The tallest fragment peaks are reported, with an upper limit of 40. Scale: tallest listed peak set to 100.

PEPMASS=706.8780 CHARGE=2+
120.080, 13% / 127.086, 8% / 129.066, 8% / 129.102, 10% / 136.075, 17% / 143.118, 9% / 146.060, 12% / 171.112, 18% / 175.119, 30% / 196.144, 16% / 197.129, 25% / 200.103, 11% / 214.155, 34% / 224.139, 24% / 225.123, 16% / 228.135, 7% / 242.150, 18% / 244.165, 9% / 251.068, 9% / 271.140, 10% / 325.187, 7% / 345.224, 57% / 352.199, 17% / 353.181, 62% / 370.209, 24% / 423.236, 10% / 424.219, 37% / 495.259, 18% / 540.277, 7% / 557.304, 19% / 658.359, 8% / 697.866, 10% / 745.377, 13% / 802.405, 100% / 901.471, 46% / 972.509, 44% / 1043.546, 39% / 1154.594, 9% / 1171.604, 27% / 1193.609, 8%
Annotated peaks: internal AV-CO = 143.118; internal AV = 171.112; y1 = 175.119; internal QA = 200.103; a2 = 214.155; b2-H2O = 224.139; b2-NH3 = 225.123; internal AVG = 228.135; b2 = 242.150; internal QAA = 271.140; y3 = 345.224; b3-H2O = 352.199; b3-NH3 = 353.181; b3 = 370.209; b4-H2O = 423.236; b4-NH3 = 424.219; b5-NH3 = 495.259; y5-NH3 = 540.277; y5 = 557.304; precursor-H2O 2+ = 697.866; y7 = 745.377; y8 = 802.405; y9 = 901.471; y10 = 972.509; y11 = 1043.546; y12 = 1171.604
Sequences that fit:
* QLQAAVGSTPDLGR (0.99)
Modifications: none
Mass error: -0.3 ppm
Explained intensity: 82%
Backbone bonds with an ion: 9 of 13
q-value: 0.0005
From protein: E3 ubiquitin-protein ligase (PTSG_01603, F2TYF1)
Location: 229-242
Stretches of unproven order: Q1-L2, S8-T9, P10-D11, L12-G13

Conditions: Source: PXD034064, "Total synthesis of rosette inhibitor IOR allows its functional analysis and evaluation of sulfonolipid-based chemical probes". Proteolysis: trypsin.